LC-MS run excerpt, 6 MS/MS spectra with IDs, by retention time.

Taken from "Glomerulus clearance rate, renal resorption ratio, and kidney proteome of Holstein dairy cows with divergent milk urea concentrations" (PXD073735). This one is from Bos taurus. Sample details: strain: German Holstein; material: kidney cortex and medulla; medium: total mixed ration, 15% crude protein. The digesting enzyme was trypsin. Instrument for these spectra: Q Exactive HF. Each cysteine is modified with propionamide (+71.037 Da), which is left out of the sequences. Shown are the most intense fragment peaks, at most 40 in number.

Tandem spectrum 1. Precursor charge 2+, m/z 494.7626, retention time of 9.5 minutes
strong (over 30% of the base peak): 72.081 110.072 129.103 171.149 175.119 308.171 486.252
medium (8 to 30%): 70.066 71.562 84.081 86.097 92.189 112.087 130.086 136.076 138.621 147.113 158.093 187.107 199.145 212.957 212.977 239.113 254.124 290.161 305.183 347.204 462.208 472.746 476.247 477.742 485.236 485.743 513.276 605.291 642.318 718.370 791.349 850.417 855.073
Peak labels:
mz,ion
175.119,y1
347.204,y3
476.247,y4
605.291,y5
718.370,y6
513.276,b4
642.318,b5
158.093,y1-NH3
254.124,b2-NH3
486.252,p-NH3^2
86.097,immonium L/I
112.087,immonium R-NH3
Possible identities:
1. NRLEETAR - 99%
Formula: C39H69N15O15
Monoisotopic mass: 987.5098 Da
Measured neutral mass: 987.511 Da

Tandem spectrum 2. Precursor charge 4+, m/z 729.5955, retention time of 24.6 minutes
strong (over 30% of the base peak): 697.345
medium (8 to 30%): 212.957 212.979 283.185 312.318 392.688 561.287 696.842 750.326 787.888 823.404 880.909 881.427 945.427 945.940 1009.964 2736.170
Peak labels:
mz,ion
561.287,y5
787.888,y14^2
823.404,y15^2
880.909,y16^2
945.427,y17^2
1009.964,y18^2
392.688,b7^2
Possible identities:
1. QKNNGQNLEEDAGQNEQKTDLPSTEK - 90%
Formula: C117H191N37O50
Monoisotopic mass: 2914.3541 Da
Taxon: Bos taurus
Measured neutral mass: 2914.353 Da

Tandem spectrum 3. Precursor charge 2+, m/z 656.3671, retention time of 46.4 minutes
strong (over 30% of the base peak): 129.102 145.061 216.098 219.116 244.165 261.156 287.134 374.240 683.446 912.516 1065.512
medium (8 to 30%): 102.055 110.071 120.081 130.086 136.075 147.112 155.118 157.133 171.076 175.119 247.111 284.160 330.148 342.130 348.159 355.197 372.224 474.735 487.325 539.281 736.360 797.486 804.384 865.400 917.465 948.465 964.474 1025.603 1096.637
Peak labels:
mz,ion
147.112,y1
261.156,y2
374.240,y3
487.325,y4
683.446,y6
797.486,y7
912.516,y8
1025.603,y9
1096.637,y10
145.061,b2
216.098,b3
287.134,b4
129.102,y1-H2O
130.086,y1-NH3
Possible identities:
1. SGAALDNPVLLNK - 99%
Formula: C57H98N16O19
Monoisotopic mass: 1310.7194 Da
Taxon: Bos taurus
Measured neutral mass: 1310.720 Da

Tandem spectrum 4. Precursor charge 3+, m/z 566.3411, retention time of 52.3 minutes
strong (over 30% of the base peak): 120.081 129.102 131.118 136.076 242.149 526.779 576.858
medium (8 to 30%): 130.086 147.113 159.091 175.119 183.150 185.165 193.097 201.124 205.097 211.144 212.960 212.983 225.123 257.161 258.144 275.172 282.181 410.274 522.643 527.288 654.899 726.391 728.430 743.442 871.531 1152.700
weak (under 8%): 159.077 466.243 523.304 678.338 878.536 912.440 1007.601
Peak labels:
mz,ion
147.113,y1
275.172,y2
743.442,y6
871.531,y7
1152.700,y10
576.858,y10^2
654.899,y12^2
728.430,y13^2
242.149,b2
129.102,y1-H2O
130.086,y1-NH3
257.161,y2-H2O
258.144,y2-NH3
225.123,b2-NH3
527.288,b5-H2O
183.150,int PL-CO
205.097,int FG
211.144,int PL
282.181,int PLA
410.274,int PLAK
120.081,immonium F
Possible identities:
1. IQFGVPLAKNQLIQK - 99%
Formula: C79H133N21O20
Monoisotopic mass: 1696.0036 Da
Taxon: Bos taurus
Measured neutral mass: 1696.001 Da

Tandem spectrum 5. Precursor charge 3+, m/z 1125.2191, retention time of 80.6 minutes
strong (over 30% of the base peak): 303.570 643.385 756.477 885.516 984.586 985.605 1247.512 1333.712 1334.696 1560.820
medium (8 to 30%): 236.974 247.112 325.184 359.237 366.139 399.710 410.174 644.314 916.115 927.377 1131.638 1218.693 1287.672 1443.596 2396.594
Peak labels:
mz,ion
359.237,y3
643.385,y6
756.477,y7
885.516,y8
984.586,y9
1131.638,y10
1218.693,y11
1333.712,y12
1560.820,y14
247.112,b2
410.174,b3
1247.512,b10
Possible identities:
1. M[Oxidation]VYDM[Oxidation]ENGKFPVQLENIDSFVELGQVALR - 90%
Formula: C149H233N37O48S2
Monoisotopic mass: 3372.6370 Da
Taxon: Bos taurus
Measured neutral mass: 3372.635 Da

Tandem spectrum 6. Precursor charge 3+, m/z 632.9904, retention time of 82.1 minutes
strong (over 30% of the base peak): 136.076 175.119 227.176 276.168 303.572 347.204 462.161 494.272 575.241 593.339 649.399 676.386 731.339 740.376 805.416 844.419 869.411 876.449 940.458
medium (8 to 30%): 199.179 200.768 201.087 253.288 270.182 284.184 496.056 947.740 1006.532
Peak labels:
mz,ion
175.119,y1
276.168,y2
347.204,y3
494.272,y4
593.339,y5
740.376,y6
869.411,y7
940.458,y8
462.161,b4
575.241,b5
731.339,b7
844.419,b8
805.416,y7-CH4SO
199.179,int LL-CO
201.087,int AE
227.176,int LL
270.182,int LGV
Possible identities:
1. DM[Oxidation]QALGVLLAEM[Oxidation]VFATR - 99%
Formula: C82H137N21O26S2
Monoisotopic mass: 1895.9485 Da
Taxon: Bos taurus
Measured neutral mass: 1895.949 Da